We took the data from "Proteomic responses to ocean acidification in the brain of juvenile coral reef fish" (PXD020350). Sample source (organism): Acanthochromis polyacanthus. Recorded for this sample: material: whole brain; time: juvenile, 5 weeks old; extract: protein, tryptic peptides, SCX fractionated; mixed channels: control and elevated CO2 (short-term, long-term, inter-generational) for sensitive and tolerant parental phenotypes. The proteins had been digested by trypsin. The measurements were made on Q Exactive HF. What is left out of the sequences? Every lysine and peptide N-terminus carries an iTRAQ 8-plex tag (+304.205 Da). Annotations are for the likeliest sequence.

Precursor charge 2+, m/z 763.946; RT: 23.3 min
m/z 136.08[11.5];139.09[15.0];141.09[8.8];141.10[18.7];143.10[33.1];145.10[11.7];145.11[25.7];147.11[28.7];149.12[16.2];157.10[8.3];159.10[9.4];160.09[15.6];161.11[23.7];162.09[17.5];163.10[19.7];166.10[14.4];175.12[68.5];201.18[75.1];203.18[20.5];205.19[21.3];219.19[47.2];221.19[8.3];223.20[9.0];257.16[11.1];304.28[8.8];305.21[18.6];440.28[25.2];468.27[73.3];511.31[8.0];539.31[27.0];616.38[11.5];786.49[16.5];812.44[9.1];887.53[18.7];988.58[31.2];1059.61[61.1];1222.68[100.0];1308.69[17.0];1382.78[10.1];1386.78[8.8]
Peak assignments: 175.12 -> y1 +R, 616.38 -> y6, 786.49 -> y8 +AV, 887.53 -> y9 +T, 988.58 -> y10 +T, 1059.61 -> y11 +A, 468.27 -> b1 +Y, 539.31 -> b2 +A, 812.44 -> b5 +TTA, 257.16 -> y2-NH3, 440.28 -> a1, 511.31 -> a2, 136.08 -> imm Y, 305.21 -> cleaved tag
Proposed peptides:
- YATTAVTAAVVR (confidence 99%)
Chemical formula: C61[13C]7H115N18[15N]O20
Bond coverage: 7 of 11
Measured neutral mass: 1525.877 Da
Order not fixed by the main ion series: T7-V11